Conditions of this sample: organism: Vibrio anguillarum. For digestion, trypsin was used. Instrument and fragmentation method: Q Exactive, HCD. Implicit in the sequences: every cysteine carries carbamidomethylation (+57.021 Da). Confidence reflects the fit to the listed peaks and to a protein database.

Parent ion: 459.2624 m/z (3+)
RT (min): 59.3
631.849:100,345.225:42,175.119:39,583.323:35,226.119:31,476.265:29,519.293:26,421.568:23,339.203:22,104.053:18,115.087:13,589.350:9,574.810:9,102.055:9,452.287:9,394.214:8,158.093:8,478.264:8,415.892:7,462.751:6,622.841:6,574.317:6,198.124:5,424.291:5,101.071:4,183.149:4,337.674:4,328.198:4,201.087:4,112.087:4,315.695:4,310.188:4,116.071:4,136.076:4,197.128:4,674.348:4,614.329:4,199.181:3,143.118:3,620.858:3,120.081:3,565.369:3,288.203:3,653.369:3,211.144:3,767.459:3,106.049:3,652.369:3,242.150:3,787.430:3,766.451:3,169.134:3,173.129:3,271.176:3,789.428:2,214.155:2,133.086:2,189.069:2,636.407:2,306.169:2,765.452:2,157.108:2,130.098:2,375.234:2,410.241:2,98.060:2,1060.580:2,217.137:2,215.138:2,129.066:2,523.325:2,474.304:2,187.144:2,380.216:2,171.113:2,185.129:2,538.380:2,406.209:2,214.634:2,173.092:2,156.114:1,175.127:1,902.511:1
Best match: IPQLIAEIMGLR + a sodium ion in place of a proton (+21.982 Da) (site open) (high)
Labelled peaks: {"Imm-Q": 101.071, "Imm-M": 104.053, "Imm-R-NH3": 112.087, "internal GL-CO": 143.118, "y1-H2O": 157.108, "y1-NH3": 158.093, "internal GL": 171.113, "y1": 175.119, "a2": 183.149, "internal IA": 185.129, "internal MG": 189.069, "internal PQ-CO": 198.124, "b2": 211.144, "internal QL-CO": 214.155, "internal PQ": 226.119, "internal QL": 242.150, "y2-NH3": 271.176, "y2": 288.203, "y3-NH3": 328.198, "b3": 339.203, "y3": 345.225, "y7++": 406.209, "y11+++": 421.568, "a4": 424.291, "b4": 452.287, "y8++": 462.751, "y4": 476.265, "y9++": 519.293, "internal PQLIA": 523.325, "b5": 565.369, "y10-H2O++": 574.317, "y10-NH3++": 574.810, "y10++": 583.323, "y5": 589.350, "y11-H2O++": 622.841, "y11++": 631.849, "b6": 636.407, "internal PQLIAE[Cation:Na]": 674.348, "b7": 787.430}